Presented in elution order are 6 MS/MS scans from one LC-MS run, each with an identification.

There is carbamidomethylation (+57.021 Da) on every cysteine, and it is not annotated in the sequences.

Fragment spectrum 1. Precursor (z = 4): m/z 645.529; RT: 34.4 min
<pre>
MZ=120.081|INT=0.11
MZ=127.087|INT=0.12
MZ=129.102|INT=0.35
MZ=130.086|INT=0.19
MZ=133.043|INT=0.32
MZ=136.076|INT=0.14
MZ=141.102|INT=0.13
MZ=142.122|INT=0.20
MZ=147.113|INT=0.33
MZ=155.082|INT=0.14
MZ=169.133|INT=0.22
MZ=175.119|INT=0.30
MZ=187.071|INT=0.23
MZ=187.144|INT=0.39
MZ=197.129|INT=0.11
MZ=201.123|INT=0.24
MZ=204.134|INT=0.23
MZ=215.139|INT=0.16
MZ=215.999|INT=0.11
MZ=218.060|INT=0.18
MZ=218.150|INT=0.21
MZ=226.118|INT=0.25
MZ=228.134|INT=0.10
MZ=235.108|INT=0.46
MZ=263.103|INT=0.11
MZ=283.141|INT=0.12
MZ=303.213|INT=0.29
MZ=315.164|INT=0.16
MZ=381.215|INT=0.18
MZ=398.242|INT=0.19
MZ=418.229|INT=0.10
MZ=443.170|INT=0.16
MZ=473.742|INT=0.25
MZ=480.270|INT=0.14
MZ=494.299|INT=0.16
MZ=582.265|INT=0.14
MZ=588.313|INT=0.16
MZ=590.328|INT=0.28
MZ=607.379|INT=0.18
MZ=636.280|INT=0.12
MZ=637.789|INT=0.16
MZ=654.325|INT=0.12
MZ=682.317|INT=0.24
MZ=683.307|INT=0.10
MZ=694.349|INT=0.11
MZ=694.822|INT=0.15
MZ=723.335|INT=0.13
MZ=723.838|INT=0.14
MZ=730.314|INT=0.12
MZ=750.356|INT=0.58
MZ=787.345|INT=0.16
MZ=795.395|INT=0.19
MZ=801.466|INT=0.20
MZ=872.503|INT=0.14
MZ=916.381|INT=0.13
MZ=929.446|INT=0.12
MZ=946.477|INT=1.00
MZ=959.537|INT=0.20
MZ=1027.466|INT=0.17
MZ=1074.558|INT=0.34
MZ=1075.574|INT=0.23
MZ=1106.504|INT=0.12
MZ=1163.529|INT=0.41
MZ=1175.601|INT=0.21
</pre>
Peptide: APGSSLGCGEGCGPQGCPVCSAEKR selected as M+1
Confidence in the match: almost certain, 99%
Next best: none found
Order taken from the database: A1-G3, S4-C8, G11-C12, P14-Q15, P18-V19, S21-E23
Labelled peaks: 175.119 = y1, 303.213 = y2, 590.328 = y5, 750.356 = y6, 946.477 = y8, 473.742 = y8^2, 1106.504 = y9, 1163.529 = y10, 582.265 = y10^2, 694.822 = y12^2, 723.335 = y13^2, 226.118 = b3, 730.314 = b8, 787.345 = b9, 916.381 = b10, 929.446 = y8-NH3, 637.789 = y11-NH3^2, 141.102 = a2, 283.141 = int. GPQ, 443.170 = int. CGPQ, 133.043 = immonium C(cam), 723.838 = y13^2 isotope

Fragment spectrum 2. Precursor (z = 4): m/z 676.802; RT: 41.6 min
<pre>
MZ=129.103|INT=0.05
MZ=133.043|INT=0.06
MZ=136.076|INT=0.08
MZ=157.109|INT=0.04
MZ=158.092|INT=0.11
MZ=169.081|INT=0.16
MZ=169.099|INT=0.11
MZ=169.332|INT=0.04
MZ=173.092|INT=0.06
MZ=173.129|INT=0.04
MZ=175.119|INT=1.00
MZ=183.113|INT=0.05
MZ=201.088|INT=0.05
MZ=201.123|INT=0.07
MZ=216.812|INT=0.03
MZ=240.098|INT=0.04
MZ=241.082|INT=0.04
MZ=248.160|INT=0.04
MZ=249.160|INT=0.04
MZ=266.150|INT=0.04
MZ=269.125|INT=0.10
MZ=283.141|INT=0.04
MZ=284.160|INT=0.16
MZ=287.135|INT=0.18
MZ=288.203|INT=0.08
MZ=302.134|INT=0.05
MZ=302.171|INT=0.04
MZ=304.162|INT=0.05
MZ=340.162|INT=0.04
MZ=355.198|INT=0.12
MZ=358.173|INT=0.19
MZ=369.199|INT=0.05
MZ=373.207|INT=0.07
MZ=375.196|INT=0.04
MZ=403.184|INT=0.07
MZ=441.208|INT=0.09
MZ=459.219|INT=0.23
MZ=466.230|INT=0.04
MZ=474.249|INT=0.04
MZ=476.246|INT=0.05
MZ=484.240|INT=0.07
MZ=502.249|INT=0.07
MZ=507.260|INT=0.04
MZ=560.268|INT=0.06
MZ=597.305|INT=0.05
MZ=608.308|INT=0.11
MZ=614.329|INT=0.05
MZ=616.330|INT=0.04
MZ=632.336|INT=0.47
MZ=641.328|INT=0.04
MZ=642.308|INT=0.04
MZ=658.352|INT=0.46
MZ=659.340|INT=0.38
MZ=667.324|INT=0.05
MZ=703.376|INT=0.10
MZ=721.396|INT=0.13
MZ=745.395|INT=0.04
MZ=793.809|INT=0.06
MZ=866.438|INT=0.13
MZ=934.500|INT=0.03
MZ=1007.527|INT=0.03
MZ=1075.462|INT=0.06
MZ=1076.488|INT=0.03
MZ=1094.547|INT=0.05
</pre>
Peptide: CQDHSCKPGQVCEPSGGVLTCVTK
Confidence in the match: highly likely, 90%
Next best: none found
Cleavage: one end was not made by the enzyme
Order taken from the database: C1-E13, P14-S15, G16-V18, C21-V22, T23-K24
Labelled peaks: 248.160 = y2, 507.260 = y4, 608.308 = y5, 721.396 = y6, 934.500 = y9, 793.809 = b13^2, 129.103 = y1-H2O, 703.376 = y6-H2O, 133.043 = a1

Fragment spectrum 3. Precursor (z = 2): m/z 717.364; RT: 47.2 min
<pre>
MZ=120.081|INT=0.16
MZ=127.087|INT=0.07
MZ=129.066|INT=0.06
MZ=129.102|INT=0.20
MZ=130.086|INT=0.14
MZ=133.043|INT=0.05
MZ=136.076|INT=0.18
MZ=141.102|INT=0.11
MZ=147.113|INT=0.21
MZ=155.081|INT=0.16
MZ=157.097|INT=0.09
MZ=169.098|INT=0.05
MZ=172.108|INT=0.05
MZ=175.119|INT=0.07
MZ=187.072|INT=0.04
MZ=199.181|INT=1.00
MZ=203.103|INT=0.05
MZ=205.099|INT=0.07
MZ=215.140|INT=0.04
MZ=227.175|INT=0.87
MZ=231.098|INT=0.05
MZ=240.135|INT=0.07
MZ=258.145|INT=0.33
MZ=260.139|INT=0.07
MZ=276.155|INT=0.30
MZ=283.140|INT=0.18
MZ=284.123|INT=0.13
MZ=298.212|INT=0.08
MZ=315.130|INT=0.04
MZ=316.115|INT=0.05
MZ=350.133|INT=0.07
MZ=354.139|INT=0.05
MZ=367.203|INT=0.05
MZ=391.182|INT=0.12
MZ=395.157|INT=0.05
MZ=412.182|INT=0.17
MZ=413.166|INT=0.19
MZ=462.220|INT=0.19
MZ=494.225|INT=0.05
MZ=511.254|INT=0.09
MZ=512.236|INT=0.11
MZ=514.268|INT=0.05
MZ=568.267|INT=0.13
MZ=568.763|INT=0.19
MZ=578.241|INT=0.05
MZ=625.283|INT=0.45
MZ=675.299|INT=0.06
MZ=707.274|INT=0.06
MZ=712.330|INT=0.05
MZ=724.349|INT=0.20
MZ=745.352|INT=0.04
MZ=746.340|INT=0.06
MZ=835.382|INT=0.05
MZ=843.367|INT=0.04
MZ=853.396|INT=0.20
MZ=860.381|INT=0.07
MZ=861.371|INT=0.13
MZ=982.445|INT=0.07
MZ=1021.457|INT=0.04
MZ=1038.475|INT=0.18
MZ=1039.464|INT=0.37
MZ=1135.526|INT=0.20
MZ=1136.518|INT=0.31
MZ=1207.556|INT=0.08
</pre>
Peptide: LLAPGQ(+0.98)EVYADEK
Confidence in the match: highly likely, 85%
Next best: LLAPGQEVYADEK selected as M+1, less likely, 10%
A deamidated peptide is hard to tell from a heavier isotope of the unmodified one.
Order taken from the database: none
Labelled peaks (best match): 147.113 = y1, 276.155 = y2, 391.182 = y3, 462.220 = y4, 625.283 = y5, 724.349 = y6, 853.396 = y7, 982.445 = y8, 1039.464 = y9, 1136.518 = y10, 568.763 = y10^2, 1207.556 = y11, 227.175 = b2, 298.212 = b3, 129.102 = y1-H2O, 130.086 = y1-NH3, 258.145 = y2-H2O, 835.382 = y7-H2O, 1021.457 = y9-H2O, 199.181 = a2, 127.087 = int. PG-CO, 141.102 = int. AP-CO, 155.081 = int. PG, 169.098 = int. AP, 187.072 = int. GQ(+0.98), 284.123 = int. PGQ(+0.98), 316.115 = int. GQ(+0.98)E, 350.133 = int. YAD, 413.166 = int. PGQ(+0.98)E, 512.236 = int. PGQ(+0.98)EV, 675.299 = int. PGQ(+0.98)EVY, 136.076 = immonium Y

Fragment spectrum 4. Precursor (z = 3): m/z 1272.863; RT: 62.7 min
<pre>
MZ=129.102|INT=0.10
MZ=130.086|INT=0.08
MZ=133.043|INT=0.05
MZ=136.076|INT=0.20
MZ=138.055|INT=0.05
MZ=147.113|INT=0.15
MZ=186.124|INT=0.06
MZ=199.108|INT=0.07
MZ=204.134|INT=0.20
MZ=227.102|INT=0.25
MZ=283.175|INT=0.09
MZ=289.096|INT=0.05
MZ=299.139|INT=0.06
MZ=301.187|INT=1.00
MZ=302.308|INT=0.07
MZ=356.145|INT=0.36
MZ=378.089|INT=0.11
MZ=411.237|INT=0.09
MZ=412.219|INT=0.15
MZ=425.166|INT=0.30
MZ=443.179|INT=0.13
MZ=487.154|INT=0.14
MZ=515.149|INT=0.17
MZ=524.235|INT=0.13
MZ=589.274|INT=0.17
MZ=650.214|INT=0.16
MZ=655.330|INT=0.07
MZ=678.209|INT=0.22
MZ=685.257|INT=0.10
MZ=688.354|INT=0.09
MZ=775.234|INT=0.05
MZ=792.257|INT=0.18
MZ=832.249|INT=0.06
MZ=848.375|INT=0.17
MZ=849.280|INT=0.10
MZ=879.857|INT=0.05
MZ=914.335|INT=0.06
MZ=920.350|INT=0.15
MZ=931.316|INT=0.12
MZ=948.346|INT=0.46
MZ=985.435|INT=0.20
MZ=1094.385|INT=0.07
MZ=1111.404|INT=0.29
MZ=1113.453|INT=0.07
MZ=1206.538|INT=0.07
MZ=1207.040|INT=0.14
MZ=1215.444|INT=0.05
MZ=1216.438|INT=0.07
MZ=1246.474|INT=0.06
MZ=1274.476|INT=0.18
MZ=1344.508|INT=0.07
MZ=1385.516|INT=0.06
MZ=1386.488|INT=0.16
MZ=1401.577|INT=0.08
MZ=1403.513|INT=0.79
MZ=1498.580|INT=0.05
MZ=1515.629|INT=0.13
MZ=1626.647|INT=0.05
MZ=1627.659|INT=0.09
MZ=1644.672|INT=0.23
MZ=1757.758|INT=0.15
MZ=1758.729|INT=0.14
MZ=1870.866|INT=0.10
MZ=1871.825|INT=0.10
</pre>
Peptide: CGCHYNGVYYEPEESVLIENCQQHCVCQPGK selected as M+2
Confidence in the match: almost certain, 98%
Next best: none found
Order taken from the database: C1-C3, P12-V16, C21-Q23, C27-Q28
Labelled peaks: 147.113 = y1, 204.134 = y2, 301.187 = y3, 589.274 = y5, 688.354 = y6, 848.375 = y7, 985.435 = y8, 1401.577 = y11, 1515.629 = y12, 1644.672 = y13, 1757.758 = y14, 1870.866 = y15, 1206.538 = y20^2, 378.089 = b3, 515.149 = b4, 678.209 = b5, 792.257 = b6, 849.280 = b7, 948.346 = b8, 1111.404 = b9, 1274.476 = b10, 1403.513 = b11, 129.102 = y1-H2O, 130.086 = y1-NH3, 186.124 = y2-H2O, 283.175 = y3-H2O, 411.237 = y4-H2O, 412.219 = y4-NH3, 1498.580 = y12-NH3, 1626.647 = y13-H2O, 1627.659 = y13-NH3, 775.234 = b6-NH3, 832.249 = b7-NH3, 931.316 = b8-NH3, 1094.385 = b9-NH3, 1385.516 = b11-H2O, 1386.488 = b11-NH3, 914.335 = b15-H2O^2, 133.043 = a1, 487.154 = a4, 650.214 = a5, 920.350 = a8, 1246.474 = a10, 199.108 = int. EP-CO, 227.102 = int. EP, 289.096 = int. CQ, 356.145 = int. EPE, 443.179 = int. PEES, 655.330 = int. PEESVL, 136.076 = immonium Y, 1207.040 = y20^2 isotope

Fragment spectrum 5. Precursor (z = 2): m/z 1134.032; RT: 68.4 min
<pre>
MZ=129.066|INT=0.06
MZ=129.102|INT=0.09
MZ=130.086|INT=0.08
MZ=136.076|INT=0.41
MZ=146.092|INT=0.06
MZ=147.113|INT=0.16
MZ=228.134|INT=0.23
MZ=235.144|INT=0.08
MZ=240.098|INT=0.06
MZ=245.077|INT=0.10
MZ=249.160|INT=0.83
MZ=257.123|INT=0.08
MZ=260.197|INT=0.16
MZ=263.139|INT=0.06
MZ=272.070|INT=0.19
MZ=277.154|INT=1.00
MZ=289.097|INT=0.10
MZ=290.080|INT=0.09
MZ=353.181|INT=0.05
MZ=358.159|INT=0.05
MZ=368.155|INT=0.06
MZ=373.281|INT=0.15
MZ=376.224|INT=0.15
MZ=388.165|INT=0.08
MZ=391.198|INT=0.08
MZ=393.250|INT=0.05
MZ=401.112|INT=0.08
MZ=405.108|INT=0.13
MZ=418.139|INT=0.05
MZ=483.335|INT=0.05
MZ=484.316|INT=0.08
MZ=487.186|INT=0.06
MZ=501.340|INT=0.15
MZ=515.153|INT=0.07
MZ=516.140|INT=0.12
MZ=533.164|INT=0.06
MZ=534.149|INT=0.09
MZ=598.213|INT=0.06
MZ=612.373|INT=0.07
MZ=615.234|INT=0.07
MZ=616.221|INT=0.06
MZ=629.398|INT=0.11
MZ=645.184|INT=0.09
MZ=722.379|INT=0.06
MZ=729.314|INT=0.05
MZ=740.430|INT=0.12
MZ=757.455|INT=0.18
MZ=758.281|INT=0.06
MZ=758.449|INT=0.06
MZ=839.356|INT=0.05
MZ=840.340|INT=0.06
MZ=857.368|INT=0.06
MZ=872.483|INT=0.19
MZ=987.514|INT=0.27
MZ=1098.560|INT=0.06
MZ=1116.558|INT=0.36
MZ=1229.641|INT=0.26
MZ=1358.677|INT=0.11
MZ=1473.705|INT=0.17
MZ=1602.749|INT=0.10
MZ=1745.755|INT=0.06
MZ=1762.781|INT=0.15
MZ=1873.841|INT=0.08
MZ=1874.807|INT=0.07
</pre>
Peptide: LYVQCEDELEDDQQQLLK selected as M+1
Confidence in the match: almost certain, 99%
Next best: none found
Order taken from the database: L1-Y2
Labelled peaks: 147.113 = y1, 260.197 = y2, 373.281 = y3, 501.340 = y4, 629.398 = y5, 757.455 = y6, 872.483 = y7, 987.514 = y8, 1116.558 = y9, 1229.641 = y10, 1358.677 = y11, 1473.705 = y12, 1602.749 = y13, 1762.781 = y14, 277.154 = b2, 376.224 = b3, 129.102 = y1-H2O, 130.086 = y1-NH3, 484.316 = y4-NH3, 612.373 = y5-NH3, 740.430 = y6-NH3, 1745.755 = y14-NH3, 249.160 = a2, 228.134 = int. VQ, 235.144 = int. YV-CO, 245.077 = int. ED, 257.123 = int. QQ, 263.139 = int. YV, 272.070 = int. CE-H2O, 289.097 = int. QC, 290.080 = int. CE, 358.159 = int. DEL, 388.165 = int. VQC, 391.198 = int. YVQ, 405.108 = int. CED, 418.139 = int. QCE, 533.164 = int. QCED, 534.149 = int. CEDE, 136.076 = immonium Y

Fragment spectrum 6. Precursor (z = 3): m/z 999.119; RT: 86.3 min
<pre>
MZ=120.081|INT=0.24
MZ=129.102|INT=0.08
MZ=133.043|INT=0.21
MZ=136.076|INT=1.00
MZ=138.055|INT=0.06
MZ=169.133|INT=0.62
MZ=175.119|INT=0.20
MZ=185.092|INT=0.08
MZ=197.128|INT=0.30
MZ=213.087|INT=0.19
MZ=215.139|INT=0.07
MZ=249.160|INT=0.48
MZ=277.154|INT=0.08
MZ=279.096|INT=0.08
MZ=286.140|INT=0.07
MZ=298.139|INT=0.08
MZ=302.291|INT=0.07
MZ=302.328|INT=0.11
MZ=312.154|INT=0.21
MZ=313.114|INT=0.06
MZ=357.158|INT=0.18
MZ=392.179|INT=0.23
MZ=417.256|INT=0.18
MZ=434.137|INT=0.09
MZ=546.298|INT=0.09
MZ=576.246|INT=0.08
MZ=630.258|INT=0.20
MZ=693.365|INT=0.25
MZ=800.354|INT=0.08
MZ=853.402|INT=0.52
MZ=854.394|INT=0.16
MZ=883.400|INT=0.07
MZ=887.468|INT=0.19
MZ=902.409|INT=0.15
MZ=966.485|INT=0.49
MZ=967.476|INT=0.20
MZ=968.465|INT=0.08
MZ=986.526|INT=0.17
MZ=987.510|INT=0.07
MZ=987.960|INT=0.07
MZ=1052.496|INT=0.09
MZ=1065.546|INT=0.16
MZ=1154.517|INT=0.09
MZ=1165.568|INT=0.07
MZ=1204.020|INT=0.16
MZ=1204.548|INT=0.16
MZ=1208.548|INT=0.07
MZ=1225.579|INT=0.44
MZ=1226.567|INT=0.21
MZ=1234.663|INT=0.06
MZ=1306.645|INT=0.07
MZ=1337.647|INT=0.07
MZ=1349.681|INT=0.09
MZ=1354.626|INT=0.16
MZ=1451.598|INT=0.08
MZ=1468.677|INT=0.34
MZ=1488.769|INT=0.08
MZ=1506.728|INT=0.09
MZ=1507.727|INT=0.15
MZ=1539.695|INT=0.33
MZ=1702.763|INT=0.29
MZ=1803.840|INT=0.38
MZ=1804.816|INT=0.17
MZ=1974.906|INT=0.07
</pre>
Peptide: IYDPVCGTDGITYANECVLCFENRK selected as M+1
Confidence in the match: almost certain, 99%
Next best: none found
Order taken from the database: I1-Y2, P4-V5, C6-I11, N23-K25
Labelled peaks: 417.256 = y3, 546.298 = y4, 693.365 = y5, 853.402 = y6, 966.485 = y7, 1065.546 = y8, 1225.579 = y9, 1354.626 = y10, 1468.677 = y11, 1539.695 = y12, 1702.763 = y13, 902.409 = y14^2, 1204.020 = y20^2, 277.154 = b2, 392.179 = b3, 129.102 = y1-H2O, 1208.548 = y9-NH3, 249.160 = a2, 169.133 = int. PV-CO, 185.092 = int. DP-CO, 197.128 = int. PV, 213.087 = int. DP, 215.139 = int. IT, 279.096 = int. YD, 286.140 = int. DGI, 312.154 = int. DPV, 357.158 = int. PVC, 630.258 = int. PVCGTD, 120.081 = immonium F, 133.043 = immonium C(cam), 136.076 = immonium Y

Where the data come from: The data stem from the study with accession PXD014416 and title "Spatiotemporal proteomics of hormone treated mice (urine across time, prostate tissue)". The biological source of the sample is Mus musculus. Sample details: material: prostate; treatment: untreated; time: 8 weeks. Peptides were generated by digestion with trypsin. Acquired on Q Exactive with HCD.